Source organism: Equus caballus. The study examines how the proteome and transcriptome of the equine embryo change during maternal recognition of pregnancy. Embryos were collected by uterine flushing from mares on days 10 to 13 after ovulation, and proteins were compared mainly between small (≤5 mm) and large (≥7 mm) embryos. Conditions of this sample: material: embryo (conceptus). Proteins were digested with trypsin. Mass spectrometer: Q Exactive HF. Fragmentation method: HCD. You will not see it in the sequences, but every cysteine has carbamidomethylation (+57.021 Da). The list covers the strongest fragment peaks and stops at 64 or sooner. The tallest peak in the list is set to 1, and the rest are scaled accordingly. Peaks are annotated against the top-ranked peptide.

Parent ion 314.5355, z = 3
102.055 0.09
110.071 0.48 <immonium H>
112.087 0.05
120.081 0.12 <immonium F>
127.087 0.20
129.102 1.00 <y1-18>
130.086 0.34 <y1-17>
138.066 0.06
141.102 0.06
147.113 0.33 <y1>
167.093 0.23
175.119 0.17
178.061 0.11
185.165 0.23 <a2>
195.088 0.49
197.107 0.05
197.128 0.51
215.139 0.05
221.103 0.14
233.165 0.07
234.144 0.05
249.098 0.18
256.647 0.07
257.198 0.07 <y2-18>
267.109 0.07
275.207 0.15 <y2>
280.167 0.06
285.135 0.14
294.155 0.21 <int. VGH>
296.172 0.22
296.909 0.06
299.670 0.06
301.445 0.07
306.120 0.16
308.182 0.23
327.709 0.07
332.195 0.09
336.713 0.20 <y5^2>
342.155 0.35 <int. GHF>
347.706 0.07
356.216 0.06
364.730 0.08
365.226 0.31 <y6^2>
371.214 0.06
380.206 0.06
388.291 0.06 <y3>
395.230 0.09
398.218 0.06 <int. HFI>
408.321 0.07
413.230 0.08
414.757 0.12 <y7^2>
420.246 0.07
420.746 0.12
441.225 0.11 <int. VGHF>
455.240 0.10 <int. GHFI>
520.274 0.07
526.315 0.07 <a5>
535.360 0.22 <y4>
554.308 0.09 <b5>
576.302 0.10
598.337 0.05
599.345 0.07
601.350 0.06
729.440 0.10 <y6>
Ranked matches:
1) LVGHFIKK - confident
PTMs: none
Calculated monoisotopic mass: 940.5858 Da
Intensity explained: 49%
Bond coverage: 7 of 7
Source protein: Uridine phosphorylase (UPP1, F6UCN5)
Location: 298-305
Organism: Equus caballus
Neutral mass: 940.585 Da